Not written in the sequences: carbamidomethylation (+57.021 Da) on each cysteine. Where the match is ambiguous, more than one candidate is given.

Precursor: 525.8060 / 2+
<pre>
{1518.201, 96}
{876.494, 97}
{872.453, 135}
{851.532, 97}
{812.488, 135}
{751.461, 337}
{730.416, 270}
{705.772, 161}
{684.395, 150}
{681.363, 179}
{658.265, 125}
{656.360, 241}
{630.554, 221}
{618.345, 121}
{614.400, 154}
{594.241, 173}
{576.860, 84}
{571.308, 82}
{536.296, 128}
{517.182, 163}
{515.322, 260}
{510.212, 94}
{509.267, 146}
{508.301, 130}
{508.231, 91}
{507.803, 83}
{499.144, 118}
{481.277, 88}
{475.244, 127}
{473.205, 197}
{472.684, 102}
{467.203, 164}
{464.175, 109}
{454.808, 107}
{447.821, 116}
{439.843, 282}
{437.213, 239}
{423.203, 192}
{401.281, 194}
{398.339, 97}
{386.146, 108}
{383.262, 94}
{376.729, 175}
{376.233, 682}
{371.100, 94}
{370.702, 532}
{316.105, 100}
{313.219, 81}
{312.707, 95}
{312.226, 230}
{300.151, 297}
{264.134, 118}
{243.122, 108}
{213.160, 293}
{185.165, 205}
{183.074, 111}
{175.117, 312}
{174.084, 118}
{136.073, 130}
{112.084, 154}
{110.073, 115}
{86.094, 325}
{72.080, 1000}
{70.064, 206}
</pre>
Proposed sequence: [Formyl]-TAVHVNLIR (favoured); or T[Formyl]AVHVNLIR (outside chance)
These differ only in where the modification sits.
Source protein: UBA and UBX domain-containing protein (L484_014152, W9RY20); Protein positions: 161-169
Peak annotations for the first candidate:
* 72.080 = Imm-V
* 376.233 = y6(2+)
* 751.461 = y6
* 86.094 = Imm-L/I
* 175.117 = y1
* 300.151 = b3
* 515.322 = y4
* 437.213 = b4
* 401.281 = y3
* 614.400 = y5
* 110.073 = Imm-H
* 183.074 = b2-H2O
* 876.494 = b8

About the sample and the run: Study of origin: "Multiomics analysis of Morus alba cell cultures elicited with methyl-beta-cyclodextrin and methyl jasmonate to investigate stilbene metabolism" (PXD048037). Origin (species): Morus alba. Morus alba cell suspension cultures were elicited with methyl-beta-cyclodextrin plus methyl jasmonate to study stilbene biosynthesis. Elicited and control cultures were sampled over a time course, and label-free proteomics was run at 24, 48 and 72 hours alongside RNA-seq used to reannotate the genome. The sample: material: suspension culture cells; extract: total protein, phenol extraction, tryptic digest; time: 48 h. Peptides were produced with trypsin as the protease. Instrument and fragmentation method: 6550 iFunnel Q-TOF LC/MS, CID.